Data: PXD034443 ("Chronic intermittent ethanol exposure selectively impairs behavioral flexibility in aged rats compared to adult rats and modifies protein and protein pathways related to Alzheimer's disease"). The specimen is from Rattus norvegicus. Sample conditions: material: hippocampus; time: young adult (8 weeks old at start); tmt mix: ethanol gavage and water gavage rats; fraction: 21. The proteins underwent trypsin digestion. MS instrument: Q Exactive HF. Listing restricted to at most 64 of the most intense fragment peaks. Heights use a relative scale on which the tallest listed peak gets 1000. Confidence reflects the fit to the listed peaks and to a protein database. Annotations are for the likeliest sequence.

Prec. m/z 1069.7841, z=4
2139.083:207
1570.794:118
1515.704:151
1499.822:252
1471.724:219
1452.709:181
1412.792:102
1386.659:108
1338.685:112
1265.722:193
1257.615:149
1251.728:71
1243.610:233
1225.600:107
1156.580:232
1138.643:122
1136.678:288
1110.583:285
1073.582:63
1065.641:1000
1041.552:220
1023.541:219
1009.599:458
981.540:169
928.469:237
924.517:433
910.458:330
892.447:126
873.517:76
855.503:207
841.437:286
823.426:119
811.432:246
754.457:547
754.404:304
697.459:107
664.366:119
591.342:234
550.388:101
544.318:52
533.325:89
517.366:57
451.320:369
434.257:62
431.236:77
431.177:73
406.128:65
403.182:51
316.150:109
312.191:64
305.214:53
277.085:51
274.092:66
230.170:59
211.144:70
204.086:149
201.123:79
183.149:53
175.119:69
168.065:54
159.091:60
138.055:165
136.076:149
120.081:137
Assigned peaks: Imm-F = 120.08; Imm-Y = 136.08; y(1) = 175.12; int PL-CO = 183.15; int SL = 201.12; int PL = 211.14; tag ion = 305.21; int PLT = 312.19; int SLD = 316.15; int SSLD = 403.18; int DSLD = 431.18; y(3) = 431.24; y(9)^2 = 533.33; y(4) = 544.32; b(3) = 591.34; b(4) = 754.40; y(6) = 754.46; b(5)-H2O = 823.43; b(5) = 841.44; y(7) = 855.50; b(6)-H2O = 910.46; b(6) = 928.47; b(7)-H2O = 1023.54; b(7) = 1041.55; y(9) = 1065.64; y(10) = 1136.68; b(8) = 1156.58; b(9)-H2O = 1225.60; b(9) = 1243.61; y(11) = 1265.72; b(10)-H2O = 1338.69; y(12) = 1412.79; b(11) = 1471.72; y(13) = 1499.82; b(12) = 1570.79
Hits:
* [+304.2071]-GTQYSSLDSLDVLSLTDESDSC[+57.0215]VSFEAPLTPLIQQR | 99%
Calculated mass: 4275.1065 Da; Intensity explained: 61%; Cleavages seen: 19 of 35; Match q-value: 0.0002; Protein match: Pleckstrin and Sec7 domain containing 2 (Psd2, A0ABK0L6K1); Location: 213-248; Organism: Rattus norvegicus; Measured neutral mass: 4275.107 Da